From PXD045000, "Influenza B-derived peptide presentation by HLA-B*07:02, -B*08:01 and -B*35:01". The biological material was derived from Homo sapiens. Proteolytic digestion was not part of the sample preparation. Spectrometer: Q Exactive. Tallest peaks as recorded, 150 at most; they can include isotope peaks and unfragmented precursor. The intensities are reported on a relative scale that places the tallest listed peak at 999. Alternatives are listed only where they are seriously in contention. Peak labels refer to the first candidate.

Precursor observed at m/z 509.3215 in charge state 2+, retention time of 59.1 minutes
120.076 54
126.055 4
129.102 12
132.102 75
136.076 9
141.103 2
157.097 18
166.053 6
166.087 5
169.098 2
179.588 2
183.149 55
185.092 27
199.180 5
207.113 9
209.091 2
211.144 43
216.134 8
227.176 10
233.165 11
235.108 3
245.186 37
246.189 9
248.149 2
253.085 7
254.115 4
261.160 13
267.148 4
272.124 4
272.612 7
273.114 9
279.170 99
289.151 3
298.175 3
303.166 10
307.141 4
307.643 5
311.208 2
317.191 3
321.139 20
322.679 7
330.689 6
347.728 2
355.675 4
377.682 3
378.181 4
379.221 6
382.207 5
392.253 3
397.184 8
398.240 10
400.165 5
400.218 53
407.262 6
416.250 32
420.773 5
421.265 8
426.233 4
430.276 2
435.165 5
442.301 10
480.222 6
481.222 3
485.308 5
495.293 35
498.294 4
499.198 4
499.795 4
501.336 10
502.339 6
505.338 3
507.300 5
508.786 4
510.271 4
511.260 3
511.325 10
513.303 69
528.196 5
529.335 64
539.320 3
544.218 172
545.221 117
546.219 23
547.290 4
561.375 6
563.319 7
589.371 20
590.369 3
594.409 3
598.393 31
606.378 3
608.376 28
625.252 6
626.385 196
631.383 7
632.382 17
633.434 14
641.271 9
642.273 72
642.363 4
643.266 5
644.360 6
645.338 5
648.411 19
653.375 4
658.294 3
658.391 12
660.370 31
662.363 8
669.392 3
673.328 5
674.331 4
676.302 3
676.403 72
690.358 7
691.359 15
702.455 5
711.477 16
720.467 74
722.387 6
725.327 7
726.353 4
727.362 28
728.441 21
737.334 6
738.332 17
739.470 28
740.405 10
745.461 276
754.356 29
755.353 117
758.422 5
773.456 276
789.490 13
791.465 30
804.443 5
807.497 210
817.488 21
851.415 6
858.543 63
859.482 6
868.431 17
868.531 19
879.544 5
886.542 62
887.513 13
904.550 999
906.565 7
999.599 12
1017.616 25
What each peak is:
* 132.102 = y1
* 157.097 = int(PS-CO)
* 183.149 = a2
* 185.092 = int(PS)
* 199.180 = int(LL-CO)
* 211.144 = b2
* 216.134 = int(SK)
* 227.176 = int(LL)
* 248.149 = b5-H2O 2+
* 254.115 = int(PSS-H2O)
* 261.160 = y2-H2O
* 272.124 = int(PSS)
* 279.170 = y2
* 298.175 = b3
* 303.166 = int(SSK)
* 392.253 = y3
* 400.218 = int(PSSK)
* 416.250 = int(SSKL)
* 442.301 = int(SKLL)
* 485.308 = a5
* 495.293 = b5-H2O
* 502.339 = int(KLLF)
* 505.338 = y4
* 513.303 = b5
* 598.393 = a6
* 608.376 = b6-H2O
* 626.385 = b6
* 633.434 = y5
* 702.455 = y6-H2O
* 711.477 = a7
* 720.467 = y6
* 739.470 = b7
* 789.490 = y7-H2O
* 807.497 = y7
* 858.543 = a8
* 868.531 = b8-H2O
* 886.542 = b8
* 904.550 = y8
Shortlist: {"IPSSKLLFL": "very high, 99%"}
Chemical formula: C50H84N10O12; Calculated mass: 1016.6270 Da; Mass error: +1.4 ppm; Intensity explained: 53%; Cleavages seen: 8 of 8; Species: Homo sapiens; Measured neutral mass: 1016.628 Da